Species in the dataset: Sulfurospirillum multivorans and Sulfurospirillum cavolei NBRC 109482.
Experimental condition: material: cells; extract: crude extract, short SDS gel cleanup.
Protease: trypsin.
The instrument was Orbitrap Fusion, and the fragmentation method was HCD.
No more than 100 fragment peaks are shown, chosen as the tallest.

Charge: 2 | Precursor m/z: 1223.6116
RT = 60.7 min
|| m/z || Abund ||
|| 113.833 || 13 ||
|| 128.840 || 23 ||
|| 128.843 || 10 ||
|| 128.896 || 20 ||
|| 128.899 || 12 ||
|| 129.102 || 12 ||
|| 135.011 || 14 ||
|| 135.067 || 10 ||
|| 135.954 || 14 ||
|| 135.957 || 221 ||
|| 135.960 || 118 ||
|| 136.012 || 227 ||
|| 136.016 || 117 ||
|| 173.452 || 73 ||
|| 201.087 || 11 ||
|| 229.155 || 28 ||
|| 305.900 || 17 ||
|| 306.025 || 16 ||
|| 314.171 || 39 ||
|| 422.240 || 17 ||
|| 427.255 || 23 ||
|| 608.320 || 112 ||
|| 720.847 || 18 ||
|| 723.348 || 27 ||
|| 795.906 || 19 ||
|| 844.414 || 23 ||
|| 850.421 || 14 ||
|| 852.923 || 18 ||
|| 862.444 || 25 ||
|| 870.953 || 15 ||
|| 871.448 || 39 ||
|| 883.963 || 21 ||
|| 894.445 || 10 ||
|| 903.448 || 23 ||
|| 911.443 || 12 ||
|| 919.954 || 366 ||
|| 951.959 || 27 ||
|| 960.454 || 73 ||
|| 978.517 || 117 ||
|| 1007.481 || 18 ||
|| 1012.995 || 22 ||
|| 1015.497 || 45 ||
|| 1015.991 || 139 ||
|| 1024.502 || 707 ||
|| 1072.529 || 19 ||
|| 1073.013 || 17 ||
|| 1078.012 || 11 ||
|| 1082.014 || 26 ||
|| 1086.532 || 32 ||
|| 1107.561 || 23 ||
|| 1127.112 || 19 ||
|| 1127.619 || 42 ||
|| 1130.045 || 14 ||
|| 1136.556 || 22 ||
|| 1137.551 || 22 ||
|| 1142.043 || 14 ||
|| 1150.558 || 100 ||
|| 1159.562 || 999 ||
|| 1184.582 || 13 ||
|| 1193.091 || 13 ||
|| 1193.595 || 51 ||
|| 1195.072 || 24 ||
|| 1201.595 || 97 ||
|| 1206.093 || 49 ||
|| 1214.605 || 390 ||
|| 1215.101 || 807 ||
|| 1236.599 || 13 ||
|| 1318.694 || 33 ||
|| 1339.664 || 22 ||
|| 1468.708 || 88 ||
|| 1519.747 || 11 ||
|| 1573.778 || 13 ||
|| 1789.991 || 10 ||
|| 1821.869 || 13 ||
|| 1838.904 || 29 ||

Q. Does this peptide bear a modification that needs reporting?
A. No, none to report.

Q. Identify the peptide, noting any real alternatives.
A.
* GLLDQNTNPTREEVRDWFQK (0.99)

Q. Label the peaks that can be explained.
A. 422.24 = y3 | 608.32 = y4 | 723.35 = y5 | 978.52 = y7 | 1107.56 = y8 | 1236.60 = y9 | 795.91 = y12^2 | 852.92 = y13^2 | 903.45 = y14^2 | 1024.50 = y16^2 | 1082.01 = y17^2 | 1339.66 = b12 | 1468.71 = b13 | 862.44 = b15^2 | 1838.90 = b16 | 919.95 = b16^2 | 1013.00 = b17^2 | 1086.53 = b18^2 | 1150.56 = b19^2 | 129.10 = y1-H2O | 1573.78 = y12-NH3 | 844.41 = y13-NH3^2 | 894.45 = y14-H2O^2 | 951.96 = y15-NH3^2 | 1015.50 = y16-H2O^2 | 1015.99 = y16-NH3^2 | 1073.01 = y17-H2O^2 | 1130.05 = y18-NH3^2 | 1193.60 = b11-NH3 | 1821.87 = b16-NH3 | 911.44 = b16-NH3^2 | 1078.01 = b18-NH3^2 | 1142.04 = b19-NH3^2 | 1214.61 = precursor-H2O^2 | 1215.10 = precursor-NH3^2